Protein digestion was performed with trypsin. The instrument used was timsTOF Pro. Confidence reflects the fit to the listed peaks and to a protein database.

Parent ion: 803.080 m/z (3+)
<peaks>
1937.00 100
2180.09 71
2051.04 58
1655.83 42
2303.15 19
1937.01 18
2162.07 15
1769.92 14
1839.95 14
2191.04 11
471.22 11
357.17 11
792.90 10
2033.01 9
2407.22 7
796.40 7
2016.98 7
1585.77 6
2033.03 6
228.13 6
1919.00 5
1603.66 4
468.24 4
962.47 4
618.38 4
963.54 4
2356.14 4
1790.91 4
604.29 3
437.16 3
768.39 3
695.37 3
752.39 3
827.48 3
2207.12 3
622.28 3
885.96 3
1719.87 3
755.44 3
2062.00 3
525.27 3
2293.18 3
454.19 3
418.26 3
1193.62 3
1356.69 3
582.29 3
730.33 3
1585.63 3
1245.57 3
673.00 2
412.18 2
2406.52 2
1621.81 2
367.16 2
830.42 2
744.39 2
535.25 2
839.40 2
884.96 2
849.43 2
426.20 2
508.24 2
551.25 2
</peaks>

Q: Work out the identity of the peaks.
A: 418.26 y4, 618.38 y6, 755.44 y7, 963.54 y9, 1193.62 y11, 1356.69 y12, 792.90 y14^2+, 1655.83 y15, 884.96 y16^2+, 1839.95 y17, 1937.01 y18, 2051.04 y19, 2180.09 y20, 2293.18 y21, 228.13 b2, 357.17 b3, 471.22 b4, 752.39 b7, 1919.00 y18-H2O, 2033.03 y19-H2O, 2162.07 y20-H2O, 454.19 b4-NH3, 551.25 b5-NH3, 622.28 b6-NH3, 2407.22 precursor, 412.18 internal ENPA, 468.24 internal PAIAD

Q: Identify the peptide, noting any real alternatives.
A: NIENPAIADIYTEHAHTVTVAK, 99%

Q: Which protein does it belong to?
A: WD repeat domain 1 (wdr1, A0A8C9YCL2, Sander lucioperca), residues 46 to 67.